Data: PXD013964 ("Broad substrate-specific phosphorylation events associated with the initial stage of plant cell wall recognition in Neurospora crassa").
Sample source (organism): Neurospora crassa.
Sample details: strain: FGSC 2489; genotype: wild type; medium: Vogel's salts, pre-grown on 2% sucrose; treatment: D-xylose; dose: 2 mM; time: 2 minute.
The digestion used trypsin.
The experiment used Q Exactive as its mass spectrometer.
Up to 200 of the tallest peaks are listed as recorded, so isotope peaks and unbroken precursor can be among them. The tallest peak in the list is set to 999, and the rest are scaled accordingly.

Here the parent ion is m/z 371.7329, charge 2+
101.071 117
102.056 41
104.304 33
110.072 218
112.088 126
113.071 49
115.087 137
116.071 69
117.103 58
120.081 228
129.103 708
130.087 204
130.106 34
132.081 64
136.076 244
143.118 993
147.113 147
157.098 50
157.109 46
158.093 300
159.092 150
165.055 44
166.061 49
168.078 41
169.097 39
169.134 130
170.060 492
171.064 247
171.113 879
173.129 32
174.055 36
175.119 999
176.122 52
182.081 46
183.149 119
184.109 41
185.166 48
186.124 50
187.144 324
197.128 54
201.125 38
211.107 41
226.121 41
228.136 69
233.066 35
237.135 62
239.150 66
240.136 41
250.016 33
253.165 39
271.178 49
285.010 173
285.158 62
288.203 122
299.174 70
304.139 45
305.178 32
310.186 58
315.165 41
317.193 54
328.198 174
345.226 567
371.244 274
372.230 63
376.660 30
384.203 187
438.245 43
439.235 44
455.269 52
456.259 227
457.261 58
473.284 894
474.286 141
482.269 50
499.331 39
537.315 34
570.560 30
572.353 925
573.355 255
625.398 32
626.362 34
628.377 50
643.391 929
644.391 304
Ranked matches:
  VAVQGLR	confident, 99%
Chemical formula: C32H59N11O9; Theoretical neutral mass: 741.4497 Da; Intensity explained: 59%
Fragment matches: 101.071 [imm Q] | 112.088 [imm R-17] | 143.118 [a(2)] | 157.109 [y(1)-18] | 158.093 [y(1)-17] | 171.113 [b(2)] | 175.119 [y(1)] | 176.122 [y(1) M+1] | 228.136 [int(VQ)] | 271.178 [y(2)-17] | 285.158 [int(VQG)] | 288.203 [y(2)] | 299.174 [int(AVQ)] | 328.198 [y(3)-17] | 345.226 [y(3)] | 456.259 [y(4)-17] | 457.261 [y(4)-17 M+1] | 473.284 [y(4)] | 474.286 [y(4) M+1] | 572.353 [y(5)] | 573.355 [y(5) M+1] | 626.362 [y(6)-17] | 643.391 [y(6)] | 644.391 [y(6) M+1]